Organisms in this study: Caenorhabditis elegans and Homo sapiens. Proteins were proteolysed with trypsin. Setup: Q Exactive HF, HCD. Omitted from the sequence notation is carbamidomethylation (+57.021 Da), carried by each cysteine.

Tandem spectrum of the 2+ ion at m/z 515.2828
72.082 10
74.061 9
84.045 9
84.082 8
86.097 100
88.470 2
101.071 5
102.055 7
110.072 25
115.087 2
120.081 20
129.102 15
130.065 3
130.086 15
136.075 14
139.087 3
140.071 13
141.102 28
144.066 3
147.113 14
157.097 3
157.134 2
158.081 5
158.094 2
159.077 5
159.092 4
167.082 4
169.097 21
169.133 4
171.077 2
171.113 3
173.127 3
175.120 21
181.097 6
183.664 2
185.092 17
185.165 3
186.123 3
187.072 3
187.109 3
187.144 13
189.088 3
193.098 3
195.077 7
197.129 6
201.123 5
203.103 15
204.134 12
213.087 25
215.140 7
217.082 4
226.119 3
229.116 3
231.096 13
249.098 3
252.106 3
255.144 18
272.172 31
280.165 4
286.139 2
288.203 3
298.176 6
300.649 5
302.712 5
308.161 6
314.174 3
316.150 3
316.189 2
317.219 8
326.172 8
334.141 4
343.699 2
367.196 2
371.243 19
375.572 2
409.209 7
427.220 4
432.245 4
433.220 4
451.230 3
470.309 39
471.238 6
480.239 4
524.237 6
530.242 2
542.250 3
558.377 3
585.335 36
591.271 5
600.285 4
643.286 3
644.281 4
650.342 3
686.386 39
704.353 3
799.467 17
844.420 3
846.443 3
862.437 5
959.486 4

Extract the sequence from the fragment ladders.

The 2+ precursor at m/z 515.2828 corresponds to a neutral mass of 1028.551 Da.

From the C-terminus, the y series, with water plus one proton (19.018) as its origin:
y1 175.120: +156.102 = R
y2 272.172: +97.052 = P
y3 371.243: +99.071 = V
y4 470.309: +99.066 = V
y5 585.335: +115.026 = D
y6 686.386: +101.051 = T
y7 799.467: +113.081 = L/I
Spacing between the final y ion and MH+: 230.09 = a gap that could be E + T, or M + V

Partial sequence: {230.09}LTDVVPR. L stands for leucine or isoleucine, which have the same mass.

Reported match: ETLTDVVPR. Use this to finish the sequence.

- ET: calculated 230.090, observed 230.09
Calculated mass 1028.550 Da; observed 1028.551 Da.

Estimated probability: 0.99
Peak identities: 86.097 immonium L/I; 470.309 y4; 686.386 y6; 585.335 y5; 272.172 y2; 213.087 b2-18; 175.120 y1; 371.243 y3; 255.144 y2-17; 799.467 y7; 203.103 a2; 231.096 b2; 187.144 internal TL-28; 72.082 immonium V; 74.061 immonium T; 84.045 immonium E-18; 326.172 b3-18; 102.055 a1; 215.140 internal TL; 197.129 internal VP; 427.220 b4-18; 169.133 internal VP-28; 217.082 internal TD; 189.088 internal TD-28; 314.174 internal DVV; 316.150 internal TDV; 542.250 b5-18; 343.699 y6^2; 158.094 y1-17; 316.189 a3